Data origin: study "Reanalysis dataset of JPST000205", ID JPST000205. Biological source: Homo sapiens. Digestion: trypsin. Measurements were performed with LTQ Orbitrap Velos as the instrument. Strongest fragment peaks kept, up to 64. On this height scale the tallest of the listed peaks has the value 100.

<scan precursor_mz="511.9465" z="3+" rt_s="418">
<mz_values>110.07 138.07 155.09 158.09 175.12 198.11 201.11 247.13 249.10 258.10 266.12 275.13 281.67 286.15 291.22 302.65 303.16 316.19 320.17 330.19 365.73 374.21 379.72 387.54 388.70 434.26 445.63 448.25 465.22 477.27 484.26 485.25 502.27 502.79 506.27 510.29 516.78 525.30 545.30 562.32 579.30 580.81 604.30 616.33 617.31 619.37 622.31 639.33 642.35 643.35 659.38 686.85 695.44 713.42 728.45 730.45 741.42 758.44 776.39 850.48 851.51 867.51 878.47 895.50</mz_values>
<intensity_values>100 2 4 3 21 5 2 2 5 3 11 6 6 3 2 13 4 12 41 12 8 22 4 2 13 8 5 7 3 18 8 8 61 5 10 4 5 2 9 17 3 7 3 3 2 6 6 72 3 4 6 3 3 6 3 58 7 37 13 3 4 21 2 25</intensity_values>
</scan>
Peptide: [iTRAQ4plex]-RFGGPVHHQAQR
Probability correct: 0.99
Formula: C64[13C]3H104N25[15N]O16
Calculated mass: 1532.8195 Da
Precursor error: -1.2 ppm
Intensity explained: 81%
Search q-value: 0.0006
Protein: ELAV-like protein 1 (ELAVL1, Q15717)
Species: Homo sapiens
Measured neutral mass: 1532.818 Da
Order taken from the database: R1-G4
Identified fragments:
110.07,immonium H
158.09,y1-NH3
175.12,y1
247.13,internal HH-CO
266.12,internal HQ
275.13,internal HH
281.67,b4^2+
286.15,y2-NH3
320.17,y5^2+
330.19,b5^2+
374.21,y3
379.72,b6^2+
388.70,y6^2+
448.25,b7^2+
465.22,internal HQAQ
484.26,y4-H2O
485.25,y4-NH3
502.27,y4
506.27,precursor-NH3^3+
516.78,b8^2+
545.30,b4-NH3
562.32,b4
580.81,b9^2+
616.33,b10^2+
622.31,y5-NH3
639.33,y5
642.35,b5-NH3
659.38,b5
730.45,a6
741.42,b6-NH3
758.44,b6
776.39,y6
867.51,a7
878.47,b7-NH3
895.50,b7